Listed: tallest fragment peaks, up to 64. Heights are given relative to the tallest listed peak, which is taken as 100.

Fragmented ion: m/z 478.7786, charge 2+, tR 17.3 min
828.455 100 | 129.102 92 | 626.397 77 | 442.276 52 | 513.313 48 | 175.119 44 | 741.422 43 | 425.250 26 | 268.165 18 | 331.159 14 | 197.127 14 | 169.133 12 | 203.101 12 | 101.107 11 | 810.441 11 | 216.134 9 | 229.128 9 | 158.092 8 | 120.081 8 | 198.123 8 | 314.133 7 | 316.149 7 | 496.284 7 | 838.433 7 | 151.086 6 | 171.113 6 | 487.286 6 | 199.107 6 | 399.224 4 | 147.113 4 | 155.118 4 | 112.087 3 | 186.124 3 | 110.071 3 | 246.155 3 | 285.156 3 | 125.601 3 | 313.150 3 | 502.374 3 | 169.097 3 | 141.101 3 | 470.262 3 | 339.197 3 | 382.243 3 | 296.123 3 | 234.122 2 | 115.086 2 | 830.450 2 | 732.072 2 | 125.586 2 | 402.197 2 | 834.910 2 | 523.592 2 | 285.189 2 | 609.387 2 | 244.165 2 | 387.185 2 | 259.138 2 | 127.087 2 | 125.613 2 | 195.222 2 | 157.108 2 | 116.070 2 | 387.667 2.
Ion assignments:
mz,ion
175.119,y1
246.155,y2
442.276,y4
513.313,y5
626.397,y6
741.422,y7
828.455,y8
216.134,b2
331.159,b3
157.108,y1-H2O
158.092,y1-NH3
229.128,y2-NH3
425.250,y4-NH3
496.284,y5-NH3
810.441,y8-H2O
198.123,b2-H2O
199.107,b2-NH3
313.150,b3-H2O
314.133,b3-NH3
101.107,a1
470.262,prec-NH3++
141.101,internal-AP-CO
169.097,internal-AP
169.133,internal-PV-CO
171.113,internal-VA
197.127,internal-PV
268.165,internal-APV
316.149,internal-SDI
387.185,internal-SDIA
112.087,imm R-NH3
Assignment: KSDIAPVAR
Estimated probability: 0.99
Other candidates: nothing close
Molecular formula: C41H73N13O13 | Calculated monoisotopic mass: 955.5451 Da | Error: -2.5 ppm | Share of listed intensity explained: 74% | Bond coverage: 7 of 8 | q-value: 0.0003 | Taxon: Homo sapiens | Neutral mass: 955.543 Da | Order not shown by the fragments: P6-V7

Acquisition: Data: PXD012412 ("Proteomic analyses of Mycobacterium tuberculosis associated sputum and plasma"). Organisms in this study: Mycobacterium tuberculosis and Homo sapiens. Cleavage enzyme: trypsin. Note that the data were acquired on Q Exactive with HCD fragmentation.